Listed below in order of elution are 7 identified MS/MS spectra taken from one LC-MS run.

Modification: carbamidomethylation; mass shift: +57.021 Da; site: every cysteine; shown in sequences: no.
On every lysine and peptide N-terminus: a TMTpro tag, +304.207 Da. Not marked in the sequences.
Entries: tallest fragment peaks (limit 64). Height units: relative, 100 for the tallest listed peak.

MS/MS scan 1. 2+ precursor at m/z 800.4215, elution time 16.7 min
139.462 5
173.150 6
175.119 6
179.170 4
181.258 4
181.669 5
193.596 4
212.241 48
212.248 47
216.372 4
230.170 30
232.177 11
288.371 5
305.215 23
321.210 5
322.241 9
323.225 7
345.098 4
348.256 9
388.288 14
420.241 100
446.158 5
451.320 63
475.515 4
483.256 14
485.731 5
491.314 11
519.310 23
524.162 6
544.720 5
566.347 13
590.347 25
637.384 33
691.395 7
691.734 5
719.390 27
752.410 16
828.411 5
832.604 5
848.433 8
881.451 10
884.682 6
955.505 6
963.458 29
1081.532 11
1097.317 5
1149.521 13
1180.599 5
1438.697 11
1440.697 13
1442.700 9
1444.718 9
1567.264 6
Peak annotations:
y1 +K: 451.320
y2 +D: 566.347
y3 +A: 637.384
y4 +D: 752.410
y5 +E: 881.451
y7 +AE: 1081.532
y8 +V: 1180.599
b1 +D: 420.241
b2 +V: 519.310
b3 +A: 590.347
b4 +E: 719.390
b5 +E: 848.433
b6 +D: 963.458
b8 +AD: 1149.521
a2: 491.314
a4: 691.395
intact tag: 305.215
Interpretation: DVAEEDADK (high)

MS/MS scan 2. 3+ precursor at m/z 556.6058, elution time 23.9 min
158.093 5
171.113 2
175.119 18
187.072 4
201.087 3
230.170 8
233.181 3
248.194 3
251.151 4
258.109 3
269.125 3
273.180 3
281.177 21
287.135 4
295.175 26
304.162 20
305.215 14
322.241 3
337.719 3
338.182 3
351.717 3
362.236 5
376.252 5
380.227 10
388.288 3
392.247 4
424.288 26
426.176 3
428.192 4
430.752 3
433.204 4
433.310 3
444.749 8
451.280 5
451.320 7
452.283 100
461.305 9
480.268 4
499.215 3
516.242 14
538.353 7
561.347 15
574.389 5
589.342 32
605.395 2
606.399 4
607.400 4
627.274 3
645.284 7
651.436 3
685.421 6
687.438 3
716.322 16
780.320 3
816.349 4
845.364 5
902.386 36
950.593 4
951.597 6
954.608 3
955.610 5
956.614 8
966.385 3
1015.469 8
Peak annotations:
y1 +R: 175.119
y2 +E: 304.162
y3 +E: 433.204
y6 +AEM[Oxidation]: 780.320
y8 +GE: 966.385
b1 +F: 452.283
b2 +H: 589.342
b2++: 295.175
b3++ +L: 351.717
b4++ +G: 380.227
b5++ +E: 444.749
b6++ +A: 480.268
y1-NH3: 158.093
y2-NH3: 287.135
y4-CH4SO: 516.242
y5-CH4SO: 645.284
y6-CH4SO: 716.322
y7-CH4SO: 845.364
y8-CH4SO: 902.386
y9-CH4SO: 1015.469
a1: 424.288
a2: 561.347
int. LG: 171.113
int. GE: 187.072
int. EA: 201.087
int. HL: 251.151
int. GEA: 258.109
intact tag: 305.215
Interpretation: FHLGEAEM[Oxidation]EER (high)

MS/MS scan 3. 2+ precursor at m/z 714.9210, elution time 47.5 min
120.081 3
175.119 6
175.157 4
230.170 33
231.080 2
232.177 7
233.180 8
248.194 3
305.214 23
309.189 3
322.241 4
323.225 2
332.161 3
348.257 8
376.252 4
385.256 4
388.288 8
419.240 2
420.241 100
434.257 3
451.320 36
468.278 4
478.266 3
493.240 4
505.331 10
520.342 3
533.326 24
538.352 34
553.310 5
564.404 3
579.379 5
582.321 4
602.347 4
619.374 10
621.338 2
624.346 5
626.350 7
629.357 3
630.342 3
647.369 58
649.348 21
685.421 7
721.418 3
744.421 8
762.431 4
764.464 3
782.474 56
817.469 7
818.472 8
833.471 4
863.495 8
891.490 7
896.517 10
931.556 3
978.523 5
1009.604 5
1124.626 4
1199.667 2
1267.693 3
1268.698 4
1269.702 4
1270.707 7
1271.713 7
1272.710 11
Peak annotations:
y1 +K: 451.320
y2 +S: 538.352
y3 +F: 685.421
y4 +P: 782.474
y5 +N: 896.517
y6 +I: 1009.604
b1 +D: 420.241
b2 +I: 533.326
b3 +N: 647.369
b4 +P: 744.421
b5 +F: 891.490
b6 +S: 978.523
y2-H2O: 520.342
y4-H2O: 764.464
b3-H2O: 629.357
b3-NH3: 630.342
a2: 505.331
a3: 619.374
a5: 863.495
int. PFS: 332.161
immonium F: 120.081
intact tag: 305.214
Interpretation: DINPFSK (high)
Further peaks fit a co-eluting peptide: AASDIAM[Oxidation]TELPPTHPIR/3 at m/z 714.05, with y1 175.119, y3 385.256, b4 649.348, b5 762.431, y7 817.469, b6 833.471

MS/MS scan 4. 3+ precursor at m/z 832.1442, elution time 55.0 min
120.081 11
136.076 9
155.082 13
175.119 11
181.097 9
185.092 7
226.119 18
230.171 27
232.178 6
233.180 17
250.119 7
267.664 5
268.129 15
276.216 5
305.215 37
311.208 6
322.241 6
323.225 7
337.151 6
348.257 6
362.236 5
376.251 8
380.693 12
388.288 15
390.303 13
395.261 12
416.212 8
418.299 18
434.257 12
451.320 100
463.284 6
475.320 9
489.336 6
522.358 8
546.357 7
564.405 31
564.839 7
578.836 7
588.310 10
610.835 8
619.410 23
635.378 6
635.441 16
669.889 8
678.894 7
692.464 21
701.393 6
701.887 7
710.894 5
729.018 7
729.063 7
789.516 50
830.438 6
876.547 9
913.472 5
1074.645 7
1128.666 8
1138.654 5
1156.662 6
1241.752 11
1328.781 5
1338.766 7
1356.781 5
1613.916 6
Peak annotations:
y1 +K: 451.320
y2 +L: 564.405
y3 +A: 635.441
y4 +G: 692.464
y5 +P: 789.516
y5++: 395.261
y6 +S: 876.547
y8 +PT: 1074.645
b8++: 610.835
b10++ +IS: 710.894
b8-CH4SO: 1156.662
b10-CH4SO: 1356.781
b10-H2O++: 701.887
int. PGA: 226.119
intact tag: 305.215
Interpretation: M[Oxidation]ERPSISVISPTSPGALK (fairly high)

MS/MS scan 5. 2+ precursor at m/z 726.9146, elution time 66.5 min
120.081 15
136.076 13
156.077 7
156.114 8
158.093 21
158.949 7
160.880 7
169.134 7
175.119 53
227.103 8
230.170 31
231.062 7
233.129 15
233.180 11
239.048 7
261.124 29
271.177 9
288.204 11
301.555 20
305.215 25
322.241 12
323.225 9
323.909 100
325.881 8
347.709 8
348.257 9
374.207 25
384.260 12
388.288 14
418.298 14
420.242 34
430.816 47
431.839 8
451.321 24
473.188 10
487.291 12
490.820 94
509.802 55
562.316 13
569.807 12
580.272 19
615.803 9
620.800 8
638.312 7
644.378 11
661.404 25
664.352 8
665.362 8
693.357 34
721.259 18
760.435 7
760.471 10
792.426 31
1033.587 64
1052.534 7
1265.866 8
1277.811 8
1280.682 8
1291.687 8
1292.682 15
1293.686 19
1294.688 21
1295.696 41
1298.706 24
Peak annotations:
y1 +R: 175.119
y2 +L: 288.204
y5 +PYL: 661.404
y6 +V: 760.471
y8 +CI: 1033.587
b1 +D: 420.242
b2 +C: 580.272
b3 +I: 693.357
b4 +V: 792.426
b6 +PY: 1052.534
y1-NH3: 158.093
y2-NH3: 271.177
y3-NH3: 384.260
y5-NH3: 644.378
a3: 665.362
int. PYL: 374.207
int. PYLL: 487.291
immonium Y: 136.076
intact tag: 305.215
Interpretation: DCIVPYLLR (high)

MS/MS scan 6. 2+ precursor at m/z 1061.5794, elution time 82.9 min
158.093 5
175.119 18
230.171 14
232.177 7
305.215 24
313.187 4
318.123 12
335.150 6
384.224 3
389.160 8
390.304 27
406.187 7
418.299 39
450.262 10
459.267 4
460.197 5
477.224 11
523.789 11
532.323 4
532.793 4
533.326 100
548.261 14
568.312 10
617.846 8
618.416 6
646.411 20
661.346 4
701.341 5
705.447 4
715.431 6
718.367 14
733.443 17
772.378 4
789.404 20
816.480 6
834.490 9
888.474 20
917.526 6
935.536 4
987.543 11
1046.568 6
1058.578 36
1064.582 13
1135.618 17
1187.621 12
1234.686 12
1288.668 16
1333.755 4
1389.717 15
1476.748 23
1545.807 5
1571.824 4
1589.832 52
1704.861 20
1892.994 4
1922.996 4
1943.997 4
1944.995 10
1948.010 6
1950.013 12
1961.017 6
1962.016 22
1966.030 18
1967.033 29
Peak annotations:
y1 +R: 175.119
y2 +C: 335.150
y3 +A: 406.187
y4 +A: 477.224
y5 +A: 548.261
y6 +I: 661.346
y7 +G: 718.367
y8 +A: 789.404
y9 +V: 888.474
y10 +V: 987.543
y11 +A: 1058.578
y12 +E: 1187.621
y13 +T: 1288.668
y14 +T: 1389.717
y15 +S: 1476.748
y16 +L: 1589.832
y17 +D: 1704.861
b1 +L: 418.299
b2 +D: 533.326
b3 +L: 646.411
b4 +S: 733.443
b5 +T: 834.490
b6 +T: 935.536
b7 +E: 1064.582
b8 +A: 1135.618
b9 +V: 1234.686
b10 +V: 1333.755
y1-NH3: 158.093
y2-NH3: 318.123
y3-NH3: 389.160
y4-NH3: 460.197
y7-NH3: 701.341
y8-NH3: 772.378
y16-H2O: 1571.824
b4-H2O: 715.431
b5-H2O: 816.480
b6-H2O: 917.526
b7-H2O: 1046.568
a1: 390.304
a3: 618.416
a4: 705.447
int. AGIA: 313.187
intact tag: 305.215
Interpretation: LDLSTTEAVVAGIAAACR (high)

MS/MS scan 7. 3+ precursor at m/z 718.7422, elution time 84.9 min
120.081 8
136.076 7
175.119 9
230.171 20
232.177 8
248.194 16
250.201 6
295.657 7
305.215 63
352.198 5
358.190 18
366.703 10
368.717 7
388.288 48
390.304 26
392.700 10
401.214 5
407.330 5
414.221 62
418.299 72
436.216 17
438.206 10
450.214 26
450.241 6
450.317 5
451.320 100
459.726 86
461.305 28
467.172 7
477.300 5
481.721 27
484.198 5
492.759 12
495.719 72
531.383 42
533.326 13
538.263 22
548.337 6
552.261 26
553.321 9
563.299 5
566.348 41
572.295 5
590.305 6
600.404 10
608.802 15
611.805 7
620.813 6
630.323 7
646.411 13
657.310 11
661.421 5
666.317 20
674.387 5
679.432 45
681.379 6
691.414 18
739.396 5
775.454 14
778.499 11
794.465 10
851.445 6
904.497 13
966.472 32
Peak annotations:
y1 +R: 175.119
y4 +HQI: 553.321
y5 +Q: 681.379
y6 +L: 794.465
b1 +L: 418.299
b2 +D: 533.326
b3 +L: 646.411
b4 +E: 775.454
b5 +E: 904.497
a1: 390.304
intact tag: 305.215
Interpretation: LDLEELTEILQHQIR (fairly high)

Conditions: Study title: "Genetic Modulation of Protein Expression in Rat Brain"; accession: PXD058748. The sample was obtained from Rattus norvegicus. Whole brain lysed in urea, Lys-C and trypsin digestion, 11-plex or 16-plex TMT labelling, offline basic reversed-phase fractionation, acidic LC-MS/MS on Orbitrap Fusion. Conditions of this sample: material: whole brain. The protease used was trypsin. Instrument: Orbitrap Fusion, HCD.